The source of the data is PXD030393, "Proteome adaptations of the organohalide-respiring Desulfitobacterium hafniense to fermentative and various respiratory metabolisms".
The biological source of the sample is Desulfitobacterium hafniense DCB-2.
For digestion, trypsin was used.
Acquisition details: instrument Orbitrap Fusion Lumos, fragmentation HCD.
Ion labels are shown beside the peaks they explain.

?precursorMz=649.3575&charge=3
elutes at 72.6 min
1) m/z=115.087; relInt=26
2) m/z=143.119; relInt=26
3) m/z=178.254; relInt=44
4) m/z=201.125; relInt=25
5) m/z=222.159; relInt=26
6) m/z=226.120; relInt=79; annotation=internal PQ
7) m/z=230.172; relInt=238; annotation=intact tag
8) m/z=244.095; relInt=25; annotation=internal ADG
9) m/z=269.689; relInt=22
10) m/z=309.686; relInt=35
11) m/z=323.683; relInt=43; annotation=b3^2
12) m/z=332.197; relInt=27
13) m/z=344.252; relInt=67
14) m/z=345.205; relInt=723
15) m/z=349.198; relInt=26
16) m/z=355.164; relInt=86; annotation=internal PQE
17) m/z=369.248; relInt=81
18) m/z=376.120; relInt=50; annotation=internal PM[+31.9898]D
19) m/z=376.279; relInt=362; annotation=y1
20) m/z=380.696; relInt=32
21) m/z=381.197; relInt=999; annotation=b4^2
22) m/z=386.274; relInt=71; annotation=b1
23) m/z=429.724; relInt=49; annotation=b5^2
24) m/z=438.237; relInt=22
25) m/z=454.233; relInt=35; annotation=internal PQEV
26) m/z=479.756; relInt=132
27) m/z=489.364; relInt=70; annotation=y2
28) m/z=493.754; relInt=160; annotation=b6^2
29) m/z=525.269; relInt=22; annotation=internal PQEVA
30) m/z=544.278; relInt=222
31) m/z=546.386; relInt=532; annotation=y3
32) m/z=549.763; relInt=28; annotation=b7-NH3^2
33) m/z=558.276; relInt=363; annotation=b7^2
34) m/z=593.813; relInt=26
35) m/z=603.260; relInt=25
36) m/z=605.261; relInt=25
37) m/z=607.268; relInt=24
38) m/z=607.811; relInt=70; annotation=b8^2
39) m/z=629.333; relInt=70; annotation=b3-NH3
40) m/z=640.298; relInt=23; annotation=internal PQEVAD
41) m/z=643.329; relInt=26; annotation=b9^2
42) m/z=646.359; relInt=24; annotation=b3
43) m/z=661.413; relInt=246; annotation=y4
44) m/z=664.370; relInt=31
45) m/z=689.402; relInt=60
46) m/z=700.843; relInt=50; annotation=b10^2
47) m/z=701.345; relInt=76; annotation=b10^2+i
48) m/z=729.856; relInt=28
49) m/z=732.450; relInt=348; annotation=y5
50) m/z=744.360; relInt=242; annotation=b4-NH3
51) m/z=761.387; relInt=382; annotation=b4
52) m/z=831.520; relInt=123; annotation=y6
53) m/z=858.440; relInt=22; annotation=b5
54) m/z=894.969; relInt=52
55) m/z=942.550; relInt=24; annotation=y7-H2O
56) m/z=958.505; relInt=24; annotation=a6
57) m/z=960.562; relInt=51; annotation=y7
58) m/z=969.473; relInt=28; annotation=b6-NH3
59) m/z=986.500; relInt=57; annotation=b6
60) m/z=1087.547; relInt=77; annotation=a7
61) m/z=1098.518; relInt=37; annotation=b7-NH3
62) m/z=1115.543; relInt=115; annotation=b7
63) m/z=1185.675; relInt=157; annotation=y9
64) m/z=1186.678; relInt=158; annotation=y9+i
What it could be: {"[+229.1629]-RPM[+31.9898]DPQEVADGLK[+229.1629]": 0.85}
Modified residues: a TMT 6/10/11-plex tag on the N-terminus, dioxidation on M3 and a TMT 6/10/11-plex tag on K13; Intensity explained: 76%; Bonds covered: 11 of 12; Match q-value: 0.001; Organism: Desulfitobacterium hafniense; Observed mass: 1945.051 Da; Residues the ladder does not order: P2-M3